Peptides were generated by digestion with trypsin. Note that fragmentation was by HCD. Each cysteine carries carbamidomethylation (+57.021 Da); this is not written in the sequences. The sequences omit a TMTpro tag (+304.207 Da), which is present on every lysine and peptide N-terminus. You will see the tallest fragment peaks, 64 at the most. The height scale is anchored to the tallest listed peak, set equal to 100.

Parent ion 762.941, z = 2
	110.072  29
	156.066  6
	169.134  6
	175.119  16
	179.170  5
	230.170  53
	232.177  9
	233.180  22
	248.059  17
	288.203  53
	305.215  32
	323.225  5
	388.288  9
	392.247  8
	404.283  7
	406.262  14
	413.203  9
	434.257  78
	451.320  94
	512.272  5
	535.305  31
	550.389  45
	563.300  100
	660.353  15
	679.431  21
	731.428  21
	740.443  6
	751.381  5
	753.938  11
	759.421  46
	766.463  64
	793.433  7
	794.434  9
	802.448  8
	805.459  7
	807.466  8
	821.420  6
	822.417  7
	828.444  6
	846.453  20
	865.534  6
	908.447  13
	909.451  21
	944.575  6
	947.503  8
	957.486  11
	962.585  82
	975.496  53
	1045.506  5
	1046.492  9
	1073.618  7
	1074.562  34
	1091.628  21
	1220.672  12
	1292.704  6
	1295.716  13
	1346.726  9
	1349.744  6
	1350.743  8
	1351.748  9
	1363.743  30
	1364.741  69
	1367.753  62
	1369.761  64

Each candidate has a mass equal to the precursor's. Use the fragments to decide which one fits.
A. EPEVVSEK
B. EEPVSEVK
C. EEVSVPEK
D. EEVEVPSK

B, peptide EEPVSEVK. Ion matches (b and y): 8 for A, 14 for B, 6 for C and 6 for D.

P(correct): 0.99
Annotated peaks:
305.215  intact tag
406.262  a1
413.203  int. EPVS
434.257  b1
451.320  y1
512.272  int. PVSEV
535.305  a2
550.389  y2
563.300  b2
660.353  b3
679.431  y3
731.428  a4
753.938  parent-H2O++
759.421  b4
766.463  y4
828.444  b5-H2O
846.453  b5
865.534  y5
944.575  y6-H2O
947.503  a6
957.486  b6-H2O
962.585  y6
975.496  b6
1073.618  y7-H2O
1074.562  b7
1091.628  y7